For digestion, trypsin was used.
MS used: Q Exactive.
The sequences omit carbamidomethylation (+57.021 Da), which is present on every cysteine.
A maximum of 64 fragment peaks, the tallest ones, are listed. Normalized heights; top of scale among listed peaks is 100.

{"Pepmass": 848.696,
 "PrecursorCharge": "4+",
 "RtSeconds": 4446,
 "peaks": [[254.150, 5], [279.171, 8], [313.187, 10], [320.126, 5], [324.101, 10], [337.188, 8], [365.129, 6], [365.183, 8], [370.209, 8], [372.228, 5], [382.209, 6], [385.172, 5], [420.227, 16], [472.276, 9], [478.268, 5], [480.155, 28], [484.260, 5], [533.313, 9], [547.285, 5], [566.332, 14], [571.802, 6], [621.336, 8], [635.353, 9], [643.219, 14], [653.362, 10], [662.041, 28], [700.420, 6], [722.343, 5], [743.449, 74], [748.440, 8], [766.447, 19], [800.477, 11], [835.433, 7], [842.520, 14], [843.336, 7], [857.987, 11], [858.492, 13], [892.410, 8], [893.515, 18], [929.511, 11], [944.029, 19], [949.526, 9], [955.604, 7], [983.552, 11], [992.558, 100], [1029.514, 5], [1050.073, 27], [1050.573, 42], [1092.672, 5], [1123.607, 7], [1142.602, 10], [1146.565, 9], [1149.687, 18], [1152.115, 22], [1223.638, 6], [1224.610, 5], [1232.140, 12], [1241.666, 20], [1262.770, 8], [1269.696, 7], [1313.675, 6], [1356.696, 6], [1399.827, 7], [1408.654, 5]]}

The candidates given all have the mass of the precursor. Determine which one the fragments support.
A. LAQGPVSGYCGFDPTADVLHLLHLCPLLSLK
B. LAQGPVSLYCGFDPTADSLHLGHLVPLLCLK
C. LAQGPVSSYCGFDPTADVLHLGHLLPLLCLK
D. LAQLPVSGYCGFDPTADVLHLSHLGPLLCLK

Select B (LAQGPVSLYCGFDPTADSLHLGHLVPLLCLK). Matches among the b and y ions: 5 for A, 30 for B, 8 for C and 21 for D.

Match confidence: confident, 99%
Annotation: GPV internal at 254.150 | b3 at 313.187 | GFD internal at 320.126 | YC internal at 324.101 | CGF internal at 365.129 | b4 at 370.209 | y6++ at 372.228 | QGPV internal at 382.209 | DPTA internal at 385.172 | y3 at 420.227 | CGFD internal at 480.155 | PLLC internal at 484.260 | y4 at 533.313 | b6 at 566.332 | b7-H2O at 635.353 | b7 at 653.362 | y18+++ at 662.041 | y12++ at 700.420 | y6 at 743.449 | b8-H2O at 748.440 | b8 at 766.447 | y14++ at 800.477 | y7 at 842.520 | y15++ at 857.987 | y15++ isotope at 858.492 | y16++ at 893.515 | b9 at 929.511 | y17++ at 944.029 | y8 at 955.604 | y18-H2O++ at 983.552 | y18++ at 992.558 | y19++ at 1050.073 | y19++ isotope at 1050.573 | y9 at 1092.672 | y20++ at 1123.607 | b11 at 1146.565 | y10 at 1149.687 | y21++ at 1152.115 | y22++ at 1232.140 | y11 at 1262.770 | y23++ at 1313.675 | y12 at 1399.827 | b13 at 1408.654
Likely interfering peptide: AIHTLWNILDQVDQQWLPVEK (3+, m/z 849.46): y4 at 472.276 | b8 at 949.526 | y9 at 1142.602 | y10 at 1241.666